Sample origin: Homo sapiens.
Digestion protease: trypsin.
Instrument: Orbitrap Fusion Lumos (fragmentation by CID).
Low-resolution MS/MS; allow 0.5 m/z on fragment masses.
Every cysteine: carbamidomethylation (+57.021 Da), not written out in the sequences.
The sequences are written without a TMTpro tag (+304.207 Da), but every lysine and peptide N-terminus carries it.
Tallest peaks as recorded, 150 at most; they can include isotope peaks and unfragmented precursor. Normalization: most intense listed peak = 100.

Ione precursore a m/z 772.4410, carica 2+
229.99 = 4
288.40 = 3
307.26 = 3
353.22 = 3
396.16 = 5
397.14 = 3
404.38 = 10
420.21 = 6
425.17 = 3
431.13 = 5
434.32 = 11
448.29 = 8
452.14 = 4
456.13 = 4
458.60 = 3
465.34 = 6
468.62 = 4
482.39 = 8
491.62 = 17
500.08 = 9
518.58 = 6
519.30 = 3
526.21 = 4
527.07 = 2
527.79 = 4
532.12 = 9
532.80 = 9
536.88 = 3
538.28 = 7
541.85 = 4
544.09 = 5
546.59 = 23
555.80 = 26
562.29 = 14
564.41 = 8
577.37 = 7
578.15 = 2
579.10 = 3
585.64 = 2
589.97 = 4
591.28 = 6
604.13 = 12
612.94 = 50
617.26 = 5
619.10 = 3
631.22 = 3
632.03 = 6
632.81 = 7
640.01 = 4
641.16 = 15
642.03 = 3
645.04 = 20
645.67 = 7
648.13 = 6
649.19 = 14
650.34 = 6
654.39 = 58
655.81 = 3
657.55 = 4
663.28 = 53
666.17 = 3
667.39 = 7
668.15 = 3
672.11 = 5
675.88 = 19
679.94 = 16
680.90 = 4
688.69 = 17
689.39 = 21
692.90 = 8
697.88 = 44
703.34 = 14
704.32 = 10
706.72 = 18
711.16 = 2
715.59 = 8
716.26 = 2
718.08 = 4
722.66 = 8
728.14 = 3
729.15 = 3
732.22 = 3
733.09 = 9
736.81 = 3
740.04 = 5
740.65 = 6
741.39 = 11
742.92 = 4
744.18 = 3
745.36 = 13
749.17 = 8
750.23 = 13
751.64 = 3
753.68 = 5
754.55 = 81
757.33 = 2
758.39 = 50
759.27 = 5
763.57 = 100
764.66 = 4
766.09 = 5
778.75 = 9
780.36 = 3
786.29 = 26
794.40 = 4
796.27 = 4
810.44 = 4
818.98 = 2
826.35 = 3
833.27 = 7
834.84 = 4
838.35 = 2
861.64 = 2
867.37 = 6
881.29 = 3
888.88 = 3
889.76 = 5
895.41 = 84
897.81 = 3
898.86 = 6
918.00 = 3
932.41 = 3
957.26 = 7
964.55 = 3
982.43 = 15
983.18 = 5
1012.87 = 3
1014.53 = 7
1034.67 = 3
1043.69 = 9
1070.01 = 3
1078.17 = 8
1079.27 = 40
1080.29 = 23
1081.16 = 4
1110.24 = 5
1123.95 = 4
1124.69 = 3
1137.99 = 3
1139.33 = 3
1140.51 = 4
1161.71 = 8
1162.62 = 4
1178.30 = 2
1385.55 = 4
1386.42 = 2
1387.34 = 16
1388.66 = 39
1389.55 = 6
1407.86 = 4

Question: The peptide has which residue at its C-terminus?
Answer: That is leucine or isoleucine (L/I).

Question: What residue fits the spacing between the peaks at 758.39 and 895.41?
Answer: The observed gap, 137.02, agrees with the residue mass of histidine (H), 137.06.

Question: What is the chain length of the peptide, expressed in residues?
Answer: Peptide length = 11 residues.

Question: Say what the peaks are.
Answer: 562.29 -> y5, 649.19 -> y6, 786.29 -> y7, 1140.51 -> y10, 532.12 -> b2, 758.39 -> b4, 895.41 -> b5, 448.29 -> b5++, 982.43 -> b6, 555.80 -> b7++, 612.94 -> b8++, 663.28 -> b9++, 631.22 -> y6-H2O, 881.29 -> y8-H2O, 741.39 -> b4-NH3, 964.55 -> b6-H2O, 617.26 -> a3, 763.57 -> prec-H2O++, 650.34 -> y6 isotope, 759.27 -> b4 isotope

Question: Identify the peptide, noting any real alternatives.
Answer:
1. VQLLHSQNTSL (0.99)

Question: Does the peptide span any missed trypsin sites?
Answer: None.